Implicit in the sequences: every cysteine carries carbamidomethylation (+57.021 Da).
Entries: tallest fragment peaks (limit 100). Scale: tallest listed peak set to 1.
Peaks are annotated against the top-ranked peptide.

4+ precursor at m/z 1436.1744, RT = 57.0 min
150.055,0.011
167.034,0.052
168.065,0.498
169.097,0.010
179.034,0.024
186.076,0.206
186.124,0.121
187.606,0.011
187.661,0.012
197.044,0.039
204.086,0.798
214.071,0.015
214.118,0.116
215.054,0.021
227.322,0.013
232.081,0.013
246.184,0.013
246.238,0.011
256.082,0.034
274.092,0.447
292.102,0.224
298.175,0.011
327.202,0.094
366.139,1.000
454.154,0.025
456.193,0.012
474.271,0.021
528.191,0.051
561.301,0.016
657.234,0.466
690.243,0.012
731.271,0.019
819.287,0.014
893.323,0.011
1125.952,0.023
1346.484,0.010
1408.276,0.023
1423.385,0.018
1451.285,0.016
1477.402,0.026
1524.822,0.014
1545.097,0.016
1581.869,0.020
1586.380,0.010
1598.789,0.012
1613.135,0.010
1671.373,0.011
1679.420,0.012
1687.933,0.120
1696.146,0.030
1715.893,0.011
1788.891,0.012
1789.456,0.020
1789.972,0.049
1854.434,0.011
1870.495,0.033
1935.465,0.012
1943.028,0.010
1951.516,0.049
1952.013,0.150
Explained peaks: -
Possible identities: no reliable match

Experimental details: Conditions of this sample: material: plasma. For digestion, trypsin was used. MS2 fragmentation method: HCD.